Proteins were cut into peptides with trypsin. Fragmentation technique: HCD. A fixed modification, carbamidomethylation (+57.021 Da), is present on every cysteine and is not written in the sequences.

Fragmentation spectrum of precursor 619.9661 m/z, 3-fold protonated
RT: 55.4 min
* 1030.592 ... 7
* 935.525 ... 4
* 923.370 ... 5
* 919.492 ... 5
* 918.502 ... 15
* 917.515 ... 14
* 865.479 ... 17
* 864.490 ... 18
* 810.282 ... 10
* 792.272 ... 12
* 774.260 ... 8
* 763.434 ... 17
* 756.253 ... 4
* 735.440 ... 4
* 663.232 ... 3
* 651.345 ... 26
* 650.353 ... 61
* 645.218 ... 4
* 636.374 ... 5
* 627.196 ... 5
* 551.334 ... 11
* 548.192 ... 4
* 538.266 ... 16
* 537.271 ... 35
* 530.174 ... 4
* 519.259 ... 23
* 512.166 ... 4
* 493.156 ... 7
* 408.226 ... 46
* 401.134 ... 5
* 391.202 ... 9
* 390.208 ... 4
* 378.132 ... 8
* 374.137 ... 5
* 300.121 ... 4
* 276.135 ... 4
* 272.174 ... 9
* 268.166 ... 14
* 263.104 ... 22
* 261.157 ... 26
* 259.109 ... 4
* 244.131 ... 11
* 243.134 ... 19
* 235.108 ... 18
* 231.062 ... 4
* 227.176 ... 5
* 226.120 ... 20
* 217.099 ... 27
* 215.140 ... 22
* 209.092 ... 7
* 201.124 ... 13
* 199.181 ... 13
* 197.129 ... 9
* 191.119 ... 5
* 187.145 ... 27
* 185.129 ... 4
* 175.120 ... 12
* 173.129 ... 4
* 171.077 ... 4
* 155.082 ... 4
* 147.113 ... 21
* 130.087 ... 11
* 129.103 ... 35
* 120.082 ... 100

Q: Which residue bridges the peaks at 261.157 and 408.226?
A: Gap: 147.069 | Match: phenylalanine (F) | Residue mass: 147.068

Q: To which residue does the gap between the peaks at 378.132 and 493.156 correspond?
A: The match is asparagine (N) with deamidation: gap 115.024, residue mass 115.027.

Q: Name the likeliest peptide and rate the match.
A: FDDN(+0.98)STELATLIEFNK
Reliability: 99%
Competing matches: n/a

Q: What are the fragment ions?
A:
imm(F) 120.08
y5 650.35
y3 408.23
y1-H2O 129.10
y4 537.27
int. TL-CO 187.15
y2 261.16
y4-H2O 519.26
b2 263.10
int. TL 215.14
y1 147.11
int. EL 243.13
a2 235.11
y7 864.49
y6 763.43
y8-NH3 918.50
y8-H2O 917.52
int. LI-CO 199.18
b7-H2O 792.27
y1-NH3 130.09
y2-NH3 244.13
b7 810.28
int. TL-H2O 197.13
y3-NH3 391.20
b3 378.13
y9-H2O 1030.59
b4 493.16
b8 923.37
int. LI 227.18
y8 935.53
int. DD 231.06
int. IEF 390.21
int. LA 185.13
b6-H2O 663.23

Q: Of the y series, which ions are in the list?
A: y1, y2, y3, y4, y5, y6, y7 and y8.

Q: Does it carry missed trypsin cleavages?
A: There are none.

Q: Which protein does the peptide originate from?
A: Phospholipase B1, membrane-associated (PLB1, Q6P1J6), residues 587 to 602.

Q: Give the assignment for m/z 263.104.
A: Identity of m/z 263.104: b2 - the first 2 residues (FD), charge 1+.